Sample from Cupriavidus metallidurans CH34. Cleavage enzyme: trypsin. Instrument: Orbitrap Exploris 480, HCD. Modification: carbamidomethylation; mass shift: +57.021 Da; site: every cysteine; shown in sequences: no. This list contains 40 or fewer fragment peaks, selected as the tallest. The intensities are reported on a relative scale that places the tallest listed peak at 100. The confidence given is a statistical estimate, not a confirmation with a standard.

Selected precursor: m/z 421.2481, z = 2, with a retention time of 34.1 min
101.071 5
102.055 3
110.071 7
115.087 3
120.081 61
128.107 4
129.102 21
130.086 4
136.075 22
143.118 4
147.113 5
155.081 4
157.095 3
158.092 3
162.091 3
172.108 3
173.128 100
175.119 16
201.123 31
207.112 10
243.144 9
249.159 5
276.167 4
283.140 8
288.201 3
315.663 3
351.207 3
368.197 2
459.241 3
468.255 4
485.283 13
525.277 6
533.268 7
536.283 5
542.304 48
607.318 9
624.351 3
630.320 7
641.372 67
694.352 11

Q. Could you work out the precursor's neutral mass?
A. (m/z − 1.00728) × 2 = 840.482 Da.

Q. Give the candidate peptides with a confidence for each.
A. SIVGPNVR
Certainty: 98%

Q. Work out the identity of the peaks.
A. y1 175.119 | y4 485.283 | y4++ 243.144 | y5 542.304 | y6 641.372 | b2 201.123 | y1-NH3 158.092 | y4-NH3 468.255 | y5-NH3 525.277 | y6-NH3 624.351 | a2 173.128 | internal-VG-CO 129.102 | internal-GP 155.081 | internal-VG 157.095

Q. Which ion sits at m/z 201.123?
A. The ion b2 gives the peak at m/z 201.123; it corresponds to the first 2 residues (SI), charge 1+.

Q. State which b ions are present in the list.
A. b2.

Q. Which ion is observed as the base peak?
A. It is a2 at m/z 173.128: the first 2 residues (SI), charge 1+, minus CO.

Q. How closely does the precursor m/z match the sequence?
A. Expected m/z 421.2482; deviation -0.1 ppm.